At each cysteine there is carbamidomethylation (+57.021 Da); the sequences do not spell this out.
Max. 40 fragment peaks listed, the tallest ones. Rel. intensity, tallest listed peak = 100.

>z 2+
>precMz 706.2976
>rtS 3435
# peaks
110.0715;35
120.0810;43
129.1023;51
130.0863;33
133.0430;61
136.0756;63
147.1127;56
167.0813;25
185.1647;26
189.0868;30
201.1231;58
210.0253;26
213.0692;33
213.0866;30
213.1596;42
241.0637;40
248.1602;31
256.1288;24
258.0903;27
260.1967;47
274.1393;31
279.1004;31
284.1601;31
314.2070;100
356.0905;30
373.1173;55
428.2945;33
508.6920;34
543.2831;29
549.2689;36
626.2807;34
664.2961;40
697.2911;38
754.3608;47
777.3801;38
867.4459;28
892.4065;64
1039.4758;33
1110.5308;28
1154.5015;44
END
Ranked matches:
#1 CPDFDIDCELK	confident, 99%
PTMs: only the fixed ones; Molecular formula: C59H90N14O22S2; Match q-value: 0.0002; Protein match: Uncharacterized protein (PLOB_00001912, A0ABN8Q3T8); Species: Porites lobata; Measured neutral mass: 1410.581 Da; Stretches of unproven order: C8-E9
Fragment annotation: {"120.0810": "imm. F", "129.1023": "y1-H2O", "130.0863": "y1-NH3", "133.0430": "a1", "147.1127": "y1", "213.0866": "int(PD)", "258.0903": "b2", "260.1967": "y2", "373.1173": "b3", "549.2689": "y4", "626.2807": "y10²⁺", "664.2961": "y5", "697.2911": "precursor-H2O²⁺", "777.3801": "y6", "892.4065": "y7", "1039.4758": "y8", "1154.5015": "y9"}

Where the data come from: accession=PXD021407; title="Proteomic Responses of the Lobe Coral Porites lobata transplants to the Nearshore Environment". The sample analysed here came from Porites lobata. The digest was prepared with trypsin. Acquisition details: instrument Q Exactive, fragmentation HCD.